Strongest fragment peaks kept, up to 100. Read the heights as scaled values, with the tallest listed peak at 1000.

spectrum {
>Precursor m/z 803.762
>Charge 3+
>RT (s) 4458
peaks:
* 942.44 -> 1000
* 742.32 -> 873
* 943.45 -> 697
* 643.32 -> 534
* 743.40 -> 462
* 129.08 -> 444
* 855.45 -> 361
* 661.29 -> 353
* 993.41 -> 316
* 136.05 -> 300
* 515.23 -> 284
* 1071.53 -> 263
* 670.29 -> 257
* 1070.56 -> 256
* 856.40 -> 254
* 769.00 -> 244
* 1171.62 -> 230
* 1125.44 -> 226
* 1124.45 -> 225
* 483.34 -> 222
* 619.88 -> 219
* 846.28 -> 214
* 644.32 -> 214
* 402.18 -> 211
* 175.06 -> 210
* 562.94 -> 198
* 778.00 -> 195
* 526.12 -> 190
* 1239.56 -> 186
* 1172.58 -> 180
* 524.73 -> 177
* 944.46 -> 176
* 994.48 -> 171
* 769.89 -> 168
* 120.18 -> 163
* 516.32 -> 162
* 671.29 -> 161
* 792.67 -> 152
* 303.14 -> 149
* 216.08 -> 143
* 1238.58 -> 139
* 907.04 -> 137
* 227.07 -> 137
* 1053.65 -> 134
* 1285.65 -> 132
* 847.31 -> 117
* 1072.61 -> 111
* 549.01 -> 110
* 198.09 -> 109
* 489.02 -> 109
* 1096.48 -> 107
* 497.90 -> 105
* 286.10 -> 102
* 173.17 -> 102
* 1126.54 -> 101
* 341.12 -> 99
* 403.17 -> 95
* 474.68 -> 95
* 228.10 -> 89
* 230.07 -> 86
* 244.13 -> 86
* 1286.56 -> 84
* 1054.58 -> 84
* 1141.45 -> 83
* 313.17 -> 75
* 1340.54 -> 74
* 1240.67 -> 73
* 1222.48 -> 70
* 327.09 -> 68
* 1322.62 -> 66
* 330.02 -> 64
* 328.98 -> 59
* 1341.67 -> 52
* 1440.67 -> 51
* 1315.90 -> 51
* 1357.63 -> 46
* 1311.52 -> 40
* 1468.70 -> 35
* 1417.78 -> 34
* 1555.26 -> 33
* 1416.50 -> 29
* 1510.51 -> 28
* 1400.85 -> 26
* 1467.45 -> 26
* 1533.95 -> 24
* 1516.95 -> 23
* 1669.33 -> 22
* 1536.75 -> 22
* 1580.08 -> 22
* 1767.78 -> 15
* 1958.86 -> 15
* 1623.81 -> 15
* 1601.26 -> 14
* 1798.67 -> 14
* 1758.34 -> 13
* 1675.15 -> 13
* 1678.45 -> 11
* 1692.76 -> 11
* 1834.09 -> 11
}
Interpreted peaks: 175.06 is y1 | 303.14 is y2 | 402.18 is y3 | 515.23 is y4 | 643.32 is y5 | 742.32 is y6 | 855.45 is y7 | 942.44 is y8 | 1070.56 is y9 | 1171.62 is y10 | 1285.65 is y11 | 1141.45 is y19^2 | 846.28 is b7 | 993.41 is b8 | 1124.45 is b9 | 562.94 is b9^2 | 1238.58 is b10 | 619.88 is b10^2 | 670.29 is b11^2 | 778.00 is b13^2 | 286.10 is y2-NH3 | 1322.62 is b11-NH3 | 661.29 is b11-H2O^2 | 1536.75 is b13-H2O | 769.00 is b13-H2O^2 | 1311.52 is a11 | 1096.48 is a9 or y18-H2O^2 | 644.32 is y5 13C | 743.40 is y6 13C | 847.31 is b7 13C | 856.40 is y7 13C | 943.45 is y8 13C | 994.48 is b8 13C | 1172.58 is y10 13C | 1286.56 is y11 13C
Proposed peptides:
  KADREVFFMNTQSIVQLVQR (almost certain)
Molecular formula: C106H173N31O31S; Calculated monoisotopic mass: 2408.2634 Da; Intensity explained: 60%; Bonds covered: 14 of 19; Protein's organism: Xenopus laevis; Observed mass: 2408.264 Da; Order taken from the database: A2-F7

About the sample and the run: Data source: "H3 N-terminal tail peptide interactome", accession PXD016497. The biological source of the sample is Xenopus laevis. Conditions of this sample: material: egg extract; extract: biotinylated H3.3 N-terminal tail peptide pull-down, streptavidin beads. The protease used was trypsin. Run on Orbitrap Fusion, fragmented with HCD. Expect fragment mass errors of up to 0.5 m/z.